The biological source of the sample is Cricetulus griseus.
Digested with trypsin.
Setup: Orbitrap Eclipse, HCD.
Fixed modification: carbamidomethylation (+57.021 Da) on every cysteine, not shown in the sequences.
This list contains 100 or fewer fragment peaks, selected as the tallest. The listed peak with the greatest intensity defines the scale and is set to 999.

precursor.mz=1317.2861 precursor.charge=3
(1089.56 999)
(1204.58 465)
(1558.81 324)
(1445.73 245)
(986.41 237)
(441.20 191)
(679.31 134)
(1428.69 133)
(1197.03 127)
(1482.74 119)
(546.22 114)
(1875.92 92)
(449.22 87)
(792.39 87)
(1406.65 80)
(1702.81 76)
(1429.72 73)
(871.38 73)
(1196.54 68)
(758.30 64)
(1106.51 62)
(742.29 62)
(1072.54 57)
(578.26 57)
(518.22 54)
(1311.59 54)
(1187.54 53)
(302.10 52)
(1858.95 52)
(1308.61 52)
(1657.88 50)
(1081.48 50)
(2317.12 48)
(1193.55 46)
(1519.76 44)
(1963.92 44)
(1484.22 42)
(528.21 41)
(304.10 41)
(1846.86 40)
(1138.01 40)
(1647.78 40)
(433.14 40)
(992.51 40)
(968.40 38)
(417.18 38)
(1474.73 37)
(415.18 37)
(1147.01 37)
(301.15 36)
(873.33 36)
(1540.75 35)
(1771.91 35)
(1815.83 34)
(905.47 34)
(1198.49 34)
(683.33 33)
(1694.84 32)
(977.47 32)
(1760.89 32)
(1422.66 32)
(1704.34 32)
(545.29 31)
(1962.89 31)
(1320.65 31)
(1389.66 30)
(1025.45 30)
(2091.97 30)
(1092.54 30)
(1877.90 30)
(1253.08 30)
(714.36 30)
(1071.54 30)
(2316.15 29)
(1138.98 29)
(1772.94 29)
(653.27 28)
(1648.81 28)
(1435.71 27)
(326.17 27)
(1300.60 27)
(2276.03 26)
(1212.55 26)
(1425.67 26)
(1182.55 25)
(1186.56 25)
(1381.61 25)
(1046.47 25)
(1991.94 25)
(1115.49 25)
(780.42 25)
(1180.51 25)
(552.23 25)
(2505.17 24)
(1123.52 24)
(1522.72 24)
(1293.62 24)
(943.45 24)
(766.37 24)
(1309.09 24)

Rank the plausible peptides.
LMGDEPDLDPDINKDFFESNVLQLDPSLLTENGMK, probability 0.99

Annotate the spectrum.
int(GDE) 302.10; int(MGD) 304.10; int(PDL) 326.17; b4 417.18; int(MGDE) 433.14; int(PDLD) 441.20; y4 449.22; a5 518.22; b5-H2O 528.21; y10++ 545.29; b5 546.22; y5 578.26; int(PDLDPD) 653.27; y6 679.31; int(PDINKD) 683.33; y13-H2O++ 714.36; b7 758.30; y7 792.39; b8 871.38; y8 905.47; b9-H2O 968.40; b9 986.41; y9 992.51; b18++ 1046.47; y10-H2O 1071.54; y10-NH3 1072.54; b19-NH3++ 1081.48; y10 1089.56; b20-H2O++ 1138.01; b20++ 1147.01; y11-H2O 1186.56; b21-H2O++ 1187.54; b21++ 1196.54; b11 1198.49; y11 1204.58; b22++ 1253.08; b23-NH3++ 1308.61; b12 1311.59; b25-NH3++ 1422.66; y25-NH3++ 1425.67; y13-NH3 1428.69; y13 1445.73; y26++ 1482.74; y14 1558.81; y15 1657.88; y30++ 1702.81; y16 1771.91; b16 1815.83; y17 1858.95; b17 1962.89; b22 2505.17

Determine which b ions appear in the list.
b4, b5, b7, b8, b9, b11, b12, b16, b17, b18, b20, b21 and b22.

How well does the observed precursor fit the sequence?
Compared with the calculated m/z (1317.2956), the error amounts to -7.2 ppm.